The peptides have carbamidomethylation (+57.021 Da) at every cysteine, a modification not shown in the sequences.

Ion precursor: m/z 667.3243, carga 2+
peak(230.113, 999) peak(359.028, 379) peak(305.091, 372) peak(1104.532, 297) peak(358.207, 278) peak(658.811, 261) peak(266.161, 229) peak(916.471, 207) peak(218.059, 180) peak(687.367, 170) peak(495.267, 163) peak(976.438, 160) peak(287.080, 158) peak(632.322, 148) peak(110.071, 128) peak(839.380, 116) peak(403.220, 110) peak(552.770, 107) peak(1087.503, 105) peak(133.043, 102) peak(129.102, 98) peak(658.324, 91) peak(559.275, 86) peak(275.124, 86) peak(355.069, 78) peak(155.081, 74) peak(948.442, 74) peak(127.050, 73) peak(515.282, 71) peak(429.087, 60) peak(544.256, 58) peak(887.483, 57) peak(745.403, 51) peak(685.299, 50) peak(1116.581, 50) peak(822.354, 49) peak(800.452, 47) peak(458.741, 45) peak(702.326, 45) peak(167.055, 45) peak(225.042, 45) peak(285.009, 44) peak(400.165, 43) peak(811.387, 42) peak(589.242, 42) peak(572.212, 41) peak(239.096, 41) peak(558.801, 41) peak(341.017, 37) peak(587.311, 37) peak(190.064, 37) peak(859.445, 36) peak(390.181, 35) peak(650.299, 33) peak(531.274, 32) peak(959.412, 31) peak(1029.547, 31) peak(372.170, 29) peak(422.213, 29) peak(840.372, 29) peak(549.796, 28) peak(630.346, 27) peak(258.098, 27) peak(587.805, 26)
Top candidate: CGSLGNIHHKPGG
Conf.: 0.99
Mods: only the fixed ones | Elemental formula: C55H88N20O17S | Theoretical neutral mass: 1332.6357 Da | Intensity explained: 78% | Backbone bonds with an ion: 10 of 12 | Protein match: Microtubule-associated protein tau (MAPT, P10636) | Species: Homo sapiens | Termini: one end was not made by the enzyme
Fragment assignments: {"110.07": "H immonium", "133.04": "a1", "155.08": "int. PG", "190.06": "a2", "218.06": "b2", "230.11": "y3", "266.16": "int. HK", "275.12": "int. HH", "287.08": "b3-H2O", "305.09": "b3", "358.21": "y4", "400.17": "b4-H2O", "403.22": "int. HHK", "422.21": "int. GNIH", "458.74": "y9^2+", "495.27": "y5", "515.28": "y10^2+", "544.26": "b10-NH3^2+", "549.80": "y11-H2O^2+", "552.77": "b10^2+", "558.80": "y11^2+", "572.21": "b6-NH3", "587.31": "y12^2+", "589.24": "b6", "632.32": "y6", "658.32": "precursor-H2O^2+", "658.81": "precursor-NH3^2+", "685.30": "b7-NH3", "702.33": "b7", "745.40": "y7", "811.39": "a8", "822.35": "b8-NH3", "839.38": "b8", "859.45": "y8", "916.47": "y9", "948.44": "a9", "959.41": "b9-NH3", "976.44": "b9", "1029.55": "y10", "1087.50": "b10-NH3", "1104.53": "b10", "1116.58": "y11"}

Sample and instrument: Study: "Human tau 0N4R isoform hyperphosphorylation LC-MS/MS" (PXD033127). Organism of origin: Homo sapiens. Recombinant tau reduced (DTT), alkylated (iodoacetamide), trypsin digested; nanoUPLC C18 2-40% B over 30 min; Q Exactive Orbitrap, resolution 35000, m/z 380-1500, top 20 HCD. Experimental condition: material: recombinant tau 0N4R protein; genotype: wild type tau; treatment: PKA then SAPK4 phosphorylation. Peptides were generated by digestion with trypsin. The measurements were made on Q Exactive.